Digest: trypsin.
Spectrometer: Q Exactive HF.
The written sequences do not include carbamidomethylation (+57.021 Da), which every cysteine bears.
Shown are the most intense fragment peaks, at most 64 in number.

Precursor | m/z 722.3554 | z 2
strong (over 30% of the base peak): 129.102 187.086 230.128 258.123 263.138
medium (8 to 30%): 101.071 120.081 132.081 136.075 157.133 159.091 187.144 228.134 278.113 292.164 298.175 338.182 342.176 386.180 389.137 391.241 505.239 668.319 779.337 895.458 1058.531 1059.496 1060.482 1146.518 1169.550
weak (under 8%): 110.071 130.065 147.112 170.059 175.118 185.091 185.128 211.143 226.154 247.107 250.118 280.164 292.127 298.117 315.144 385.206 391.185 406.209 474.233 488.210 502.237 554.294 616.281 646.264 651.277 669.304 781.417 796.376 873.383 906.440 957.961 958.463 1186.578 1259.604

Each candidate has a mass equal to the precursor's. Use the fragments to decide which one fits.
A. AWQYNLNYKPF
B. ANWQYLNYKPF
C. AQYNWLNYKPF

Pick A, AWQYNLNYKPF.

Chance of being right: 0.98
Explained peaks: 263.138 (y2) | 391.241 (y3) | 554.294 (y4) | 781.417 (y6) | 895.458 (y7) | 1058.531 (y8) | 1186.578 (y9) | 258.123 (b2) | 386.180 (b3) | 1169.550 (y9-NH3) | 646.264 (b5-NH3) | 873.383 (b7-NH3) | 230.128 (a2) | 342.176 (internal NLN) | 406.209 (internal NYK) | 505.239 (internal YNLN) | 101.071 (Imm-Q) | 120.081 (Imm-F) | 136.075 (Imm-Y) | 159.091 (Imm-W)